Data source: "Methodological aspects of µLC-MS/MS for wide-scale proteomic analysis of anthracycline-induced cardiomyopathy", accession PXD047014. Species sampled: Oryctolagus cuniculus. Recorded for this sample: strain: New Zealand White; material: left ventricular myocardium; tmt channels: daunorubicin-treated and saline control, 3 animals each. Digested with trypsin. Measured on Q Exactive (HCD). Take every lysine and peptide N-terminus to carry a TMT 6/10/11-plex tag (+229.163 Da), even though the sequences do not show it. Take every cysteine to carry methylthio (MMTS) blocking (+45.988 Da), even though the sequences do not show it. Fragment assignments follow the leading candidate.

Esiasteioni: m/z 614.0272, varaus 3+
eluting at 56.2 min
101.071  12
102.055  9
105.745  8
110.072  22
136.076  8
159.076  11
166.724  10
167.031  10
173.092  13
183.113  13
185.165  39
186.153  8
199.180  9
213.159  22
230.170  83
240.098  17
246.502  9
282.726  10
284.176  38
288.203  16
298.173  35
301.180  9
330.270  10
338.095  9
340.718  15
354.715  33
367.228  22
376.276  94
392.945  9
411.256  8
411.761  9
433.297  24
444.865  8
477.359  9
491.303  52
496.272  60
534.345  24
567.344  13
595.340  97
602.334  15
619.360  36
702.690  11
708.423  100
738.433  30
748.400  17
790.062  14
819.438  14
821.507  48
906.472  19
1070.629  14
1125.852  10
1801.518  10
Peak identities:
- y1 +K, 376.276
- y2 +D, 491.303
- y3 +Q, 619.360
- y4 +E, 748.400
- y5 +A, 819.438
- y6 +S, 906.472
- b1 +H, 367.228
- b2 +E, 496.272
- b3 +V, 595.340
- b3 2+, 298.173
- b4 +L, 708.423
- b4 2+, 354.715
- b5 +L, 821.507
- b5 2+, 411.256
- y3-NH3, 602.334
- y3-H2O 2+, 301.180
- a3, 567.344
- int. SA, 159.076
- int. VL-CO, 185.165
- int. VL, 213.159
- Q immonium, 101.071
- E immonium, 102.055
- H immonium, 110.072
- cleaved tag, 230.170
Proposed peptides:
  HEVLLISAEQDK, near certain, 99%
Modifications: only the fixed ones
Chemical formula: C76[13C]8H140N18[15N]2O25
Calculated monoisotopic mass: 1839.0508 Da
Matched intensity: 70%
Bond coverage: 11 of 11
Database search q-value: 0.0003
Taxon: Oryctolagus cuniculus
Precursor neutral mass: 1839.060 Da
Residues the ladder does not order: none